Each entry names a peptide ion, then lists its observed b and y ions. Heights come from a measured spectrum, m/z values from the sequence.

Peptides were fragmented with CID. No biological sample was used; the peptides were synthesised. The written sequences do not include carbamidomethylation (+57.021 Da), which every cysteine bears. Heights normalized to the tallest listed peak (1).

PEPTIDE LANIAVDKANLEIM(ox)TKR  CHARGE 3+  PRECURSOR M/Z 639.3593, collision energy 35
• 185.13=0.012 (b2+)
• 276.15=0.004 (y4++)
• 299.17=0.153 (b3+)
• 303.21=0.005 (y2+)
• 332.69=0.037 (y5++)
• 397.22=0.010 (y6++)
• 404.26=0.022 (y3+)
• 412.26=0.057 (b4+)
• 413.25=0.010 (b8++)
• 453.76=0.017 (y7++)
• 483.29=0.041 (b5+)
• 505.79=0.009 (b10++)
• 510.78=0.021 (y8++)
• 546.30=0.032 (y9++)
• 551.30=0.060 (y4+)
• 562.33=0.012 (b11++)
• 582.36=0.031 (b6+)
• 610.34=0.185 (y10++)
• 626.85=0.012 (b12++)
• 664.38=0.075 (y5+)
• 667.86=0.207 (y11++)
• 683.39=0.009 (b13++)
• 697.39=0.022 (b7+)
• 717.39=0.282 (y12++)
• 752.91=1.000 (y13++)
• 756.91=0.005 (b14++)
• 793.42=0.076 (y6+)
• 807.43=0.007 (b15++)
• 809.45=0.207 (y14++)
• 825.48=0.016 (b8+)
• 866.47=0.678 (y15++)
• 871.48=0.010 (b16++)
• 896.52=0.013 (b9+)
• 901.99=0.145 (y16++)
• 906.51=0.027 (y7+)
• 1010.56=0.025 (b10+)
• 1020.55=0.022 (y8+)
• 1091.59=0.021 (y9+)
• 1123.65=0.009 (b11+)
• 1219.68=0.004 (y10+)
• 1252.69=0.019 (b12+)
• 1334.71=0.002 (y11+)
• 1365.77=0.003 (b13+)
• 1433.78=0.001 (y12+)
• 1504.82=0.001 (y13+)
• 1512.81=0.001 (b14+)
• 1613.86=0.001 (b15+)

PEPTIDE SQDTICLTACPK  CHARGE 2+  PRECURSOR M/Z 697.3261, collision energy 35
• 216.10=0.070 (b2+)
• 244.17=0.178 (y2+)
• 331.12=0.093 (b3+)
• 345.19=0.018 (y6++)
• 404.20=0.376 (y3+)
• 425.20=0.038 (y7++)
• 432.17=0.117 (b4+)
• 475.23=0.257 (y4+)
• 532.27=0.118 (y9++)
• 545.26=0.215 (b5+)
• 576.28=0.438 (y5+)
• 589.78=0.080 (y10++)
• 705.29=0.034 (b6+)
• 818.37=0.207 (b7+)
• 849.40=1.000 (y7+)
• 919.42=0.178 (b8+)
• 962.48=0.232 (y8+)
• 990.46=0.160 (b9+)
• 1063.53=0.214 (y9+)
• 1150.49=0.253 (b10+)
• 1178.55=0.439 (y10+)
• 1247.54=0.079 (b11+)

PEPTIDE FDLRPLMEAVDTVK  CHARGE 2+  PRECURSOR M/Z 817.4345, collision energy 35
• 246.18=0.002 (y2+)
• 263.10=0.001 (b2+)
• 347.23=0.024 (y3+)
• 376.19=0.001 (b3+)
• 381.21=0.003 (y7++)
• 437.24=0.003 (b7++)
• 462.26=0.012 (y4+)
• 501.76=0.004 (b8++)
• 503.27=0.003 (y9++)
• 532.29=0.018 (b4+)
• 537.28=0.018 (b9++)
• 551.79=0.001 (y10++)
• 561.32=0.003 (y5+)
• 586.81=0.016 (b10++)
• 629.34=0.002 (b5+)
• 629.84=0.007 (y11++)
• 632.36=0.015 (y6+)
• 644.32=0.009 (b11++)
• 686.39=1.000 (y12++)
• 694.85=0.025 (b12++)
• 742.42=0.008 (b6+)
• 743.90=0.041 (y13++)
• 744.38=0.032 (b13++)
• 761.40=0.018 (y7+)
• 873.47=0.010 (b7+)
• 892.44=0.007 (y8+)
• 1002.51=0.034 (b8+)
• 1005.53=0.004 (y9+)
• 1073.54=0.020 (b9+)
• 1102.58=0.042 (y10+)
• 1172.61=0.027 (b10+)
• 1258.68=0.002 (y11+)
• 1287.64=0.044 (b11+)
• 1371.77=0.007 (y12+)
• 1388.69=0.013 (b12+)
• 1486.79=0.003 (y13+)
• 1487.76=0.030 (b13+)

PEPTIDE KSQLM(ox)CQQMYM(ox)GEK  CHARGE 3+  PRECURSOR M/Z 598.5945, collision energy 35
• 216.13=0.046 (b2+)
• 229.14=0.003 (b4++)
• 240.61=0.027 (y4++)
• 276.16=0.058 (y2+)
• 302.66=0.065 (b5++)
• 322.14=0.031 (y5++)
• 333.18=0.229 (y3+)
• 344.19=0.104 (b3+)
• 382.68=0.107 (b6++)
• 387.66=0.144 (y6++)
• 446.70=0.260 (b7++)
• 451.69=0.092 (y7++)
• 457.28=0.317 (b4+)
• 480.21=0.141 (y4+)
• 515.72=0.116 (y8++)
• 576.25=0.539 (b9++)
• 604.31=0.278 (b5+)
• 643.28=0.692 (y5+)
• 657.79=0.062 (b10++)
• 669.25=0.469 (y10++)
• 725.80=0.284 (y11++)
• 731.30=0.235 (b11++)
• 759.81=0.030 (b12++)
• 764.34=0.220 (b6+)
• 774.32=1.000 (y6+)
• 789.82=0.066 (y12++)
• 824.34=0.507 (b13++)
• 833.34=0.084 (y13++)
• 892.40=0.191 (b7+)
• 902.37=0.517 (y7+)
• 1020.46=0.049 (b8+)
• 1030.43=0.040 (y8+)
• 1151.50=0.018 (b9+)
• 1190.46=0.024 (y9+)
• 1314.56=0.007 (b10+)
• 1337.50=0.001 (y10+)
• 1450.58=0.001 (y11+)